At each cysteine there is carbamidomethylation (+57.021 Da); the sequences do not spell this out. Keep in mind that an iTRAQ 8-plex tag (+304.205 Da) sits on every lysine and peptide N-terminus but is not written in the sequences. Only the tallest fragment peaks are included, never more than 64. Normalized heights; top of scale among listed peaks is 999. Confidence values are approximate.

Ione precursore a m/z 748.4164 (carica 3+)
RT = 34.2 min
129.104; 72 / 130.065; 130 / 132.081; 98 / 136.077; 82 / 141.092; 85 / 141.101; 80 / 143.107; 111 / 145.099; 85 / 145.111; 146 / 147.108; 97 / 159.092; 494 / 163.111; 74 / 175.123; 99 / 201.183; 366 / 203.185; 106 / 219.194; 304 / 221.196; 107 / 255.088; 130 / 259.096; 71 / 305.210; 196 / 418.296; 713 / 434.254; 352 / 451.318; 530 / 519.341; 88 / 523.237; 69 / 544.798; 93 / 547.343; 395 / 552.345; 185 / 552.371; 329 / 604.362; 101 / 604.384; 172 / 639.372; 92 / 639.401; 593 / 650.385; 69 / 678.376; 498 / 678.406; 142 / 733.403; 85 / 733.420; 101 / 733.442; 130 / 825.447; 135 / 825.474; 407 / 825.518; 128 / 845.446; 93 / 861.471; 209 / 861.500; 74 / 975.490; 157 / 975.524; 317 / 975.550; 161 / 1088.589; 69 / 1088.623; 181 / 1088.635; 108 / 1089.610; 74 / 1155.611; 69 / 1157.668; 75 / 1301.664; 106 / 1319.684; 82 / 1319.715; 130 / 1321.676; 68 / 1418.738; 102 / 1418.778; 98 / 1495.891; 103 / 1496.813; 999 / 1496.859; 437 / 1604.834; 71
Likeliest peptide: IWEQNLSSGVWSTK, probability 99%
Formula: C88[13C]14H159N25[15N]2O29 | Calculated monoisotopic mass: 2242.2207 Da | Precursor mass error: +3.0 ppm | Bond coverage: 11 of 13 | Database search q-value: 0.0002 | Taxon: Arachis hypogaea | Neutral mass: 2242.227 Da | Order not fixed by the main ion series: S7-G9
Marked peaks:
| m/z | ion |
|---|---|
| 159.092 | imm. W |
| 305.210 | tag ion |
| 418.296 | b1 |
| 451.318 | y1 |
| 552.371 | y2 |
| 604.384 | b2 |
| 639.401 | y3 |
| 733.420 | b3 |
| 825.474 | y4 |
| 861.471 | b4 |
| 975.524 | b5 |
| 1088.589 | b6 |
| 1155.611 | y8 |
| 1301.664 | b9-H2O |
| 1319.684 | b9 |
| 1418.738 | b10 |
| 1604.834 | b11 |

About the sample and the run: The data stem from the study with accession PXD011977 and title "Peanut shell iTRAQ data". Species: Arachis hypogaea. Sample details: run type: fraction series; material: shell; extract: high-pH reversed-phase peptide fraction; itraq channels: mixed treatment conditions. The proteins were cleaved with trypsin. For these measurements the instrument was TripleTOF 5600.